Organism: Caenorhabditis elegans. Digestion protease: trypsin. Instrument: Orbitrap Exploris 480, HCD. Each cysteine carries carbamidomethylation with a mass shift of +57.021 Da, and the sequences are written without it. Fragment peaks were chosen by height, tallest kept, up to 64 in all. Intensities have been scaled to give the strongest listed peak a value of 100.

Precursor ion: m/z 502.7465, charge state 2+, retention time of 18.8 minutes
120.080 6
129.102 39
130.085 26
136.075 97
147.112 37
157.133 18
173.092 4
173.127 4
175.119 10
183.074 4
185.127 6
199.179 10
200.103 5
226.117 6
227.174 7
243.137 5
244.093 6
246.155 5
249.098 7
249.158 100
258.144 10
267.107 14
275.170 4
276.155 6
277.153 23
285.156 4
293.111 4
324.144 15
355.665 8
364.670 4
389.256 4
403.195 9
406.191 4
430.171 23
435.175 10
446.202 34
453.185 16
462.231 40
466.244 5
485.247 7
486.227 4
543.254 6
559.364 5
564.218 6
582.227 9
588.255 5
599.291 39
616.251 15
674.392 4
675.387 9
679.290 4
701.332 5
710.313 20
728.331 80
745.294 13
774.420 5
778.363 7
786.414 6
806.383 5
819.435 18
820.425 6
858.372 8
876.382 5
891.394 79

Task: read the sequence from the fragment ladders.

From precursor m/z 502.7465 and charge 2+, the neutral mass comes to 1003.478 Da.

Series: y; read from: C-terminus; start: water plus a proton (19.018):
y1 147.112: +128.094 = K
y2 276.155: +129.043 = E
y3 462.231: +186.076 = W
y4 599.291: +137.060 = H
y5 728.331: +129.040 = E
y6 891.394: +163.063 = Y
Taking the last y ion from MH+ leaves 113.09 = L/I

b ions in order from the N-terminus, measured from a proton (1.007):
b2 277.153: +276.146 = possibly L/I + Y (order not shown)
b3 406.191: +129.038 = E
b4 543.254: +137.063 = H
b6 858.372: +315.118 = possibly E + W (order not shown)
What is left from the last b ion to MH+ less water: 128.10 = K

This spectrum was matched to LYEHWEK, which has a computed mass of 1003.476 Da. The ladders do not distinguish L from I.

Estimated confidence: confident, 99%
Annotation: y1 at 147.112, y2 at 276.155, y3 at 462.231, y4 at 599.291, y5 at 728.331, y5^2 at 364.670, y6 at 891.394, y6^2 at 446.202, b2 at 277.153, b3 at 406.191, b4 at 543.254, b6 at 858.372, y1-H2O at 129.102, y1-NH3 at 130.085, y2-H2O at 258.144, y5-H2O at 710.313, y5-H2O^2 at 355.665, a2 at 249.158, int EH-H2O at 249.098, int EH at 267.107, int YE at 293.111, int HW at 324.144, int YEH at 430.171, int EHW-H2O at 435.175, int EHW at 453.185, int EHWE at 582.227, int YEHW at 616.251, imm Y at 136.075